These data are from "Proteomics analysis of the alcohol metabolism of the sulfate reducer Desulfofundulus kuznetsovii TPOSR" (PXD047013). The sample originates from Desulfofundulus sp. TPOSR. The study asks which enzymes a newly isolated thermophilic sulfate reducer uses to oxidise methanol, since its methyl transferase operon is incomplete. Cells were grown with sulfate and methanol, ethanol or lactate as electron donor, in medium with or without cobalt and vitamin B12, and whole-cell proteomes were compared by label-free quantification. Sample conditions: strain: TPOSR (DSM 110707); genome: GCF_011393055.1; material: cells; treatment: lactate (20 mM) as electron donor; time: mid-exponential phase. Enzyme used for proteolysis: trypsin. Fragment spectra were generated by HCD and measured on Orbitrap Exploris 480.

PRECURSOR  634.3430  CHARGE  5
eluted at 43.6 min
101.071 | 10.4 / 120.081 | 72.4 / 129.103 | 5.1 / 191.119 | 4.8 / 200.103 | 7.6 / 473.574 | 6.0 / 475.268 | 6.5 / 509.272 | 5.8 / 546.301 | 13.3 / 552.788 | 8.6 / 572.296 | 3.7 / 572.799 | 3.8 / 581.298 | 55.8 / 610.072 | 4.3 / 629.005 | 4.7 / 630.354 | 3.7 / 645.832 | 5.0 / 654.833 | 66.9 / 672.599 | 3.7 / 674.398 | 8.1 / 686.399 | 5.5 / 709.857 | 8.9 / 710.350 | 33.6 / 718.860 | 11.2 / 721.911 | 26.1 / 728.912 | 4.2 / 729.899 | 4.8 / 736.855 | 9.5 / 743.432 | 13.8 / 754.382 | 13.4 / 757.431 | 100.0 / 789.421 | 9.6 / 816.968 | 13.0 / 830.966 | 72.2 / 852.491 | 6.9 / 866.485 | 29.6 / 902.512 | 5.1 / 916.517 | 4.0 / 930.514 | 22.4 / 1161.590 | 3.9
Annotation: y(4) (475.268), y(5) (546.301), y(6) (674.398), y(7) (789.421), y(8) (902.512), y(9) 2+ (509.272), y(10) 2+ (552.788), y(11) (1161.590), y(11) 2+ (581.298), y(12) 2+ (654.833), y(13) 2+ (718.860), y(14) 2+ (754.382), b(11) 2+ (686.399), b(12) 2+ (721.911), b(13) 2+ (757.431), b(14) 2+ (830.966), b(15) 2+ (866.485), b(16) 2+ (930.514), y(11)-H2O 2+ (572.296), y(12)-H2O 2+ (645.832), y(13)-H2O 2+ (709.857), y(13)-NH3 2+ (710.350), int AQ (200.103), imm(Q) (101.071), imm(F) (120.081), y(11)-H2O 2+ M+1 (572.799)
Hits:
1. LRLDLAQYRELAAFAQFGSDLDKATQAR (prob. 99%)
Error: +8.3 ppm | Backbone bonds with an ion: 14 of 27 | Neutral mass: 3166.679 Da | Residues the ladder does not order: L1-L11, T25-R28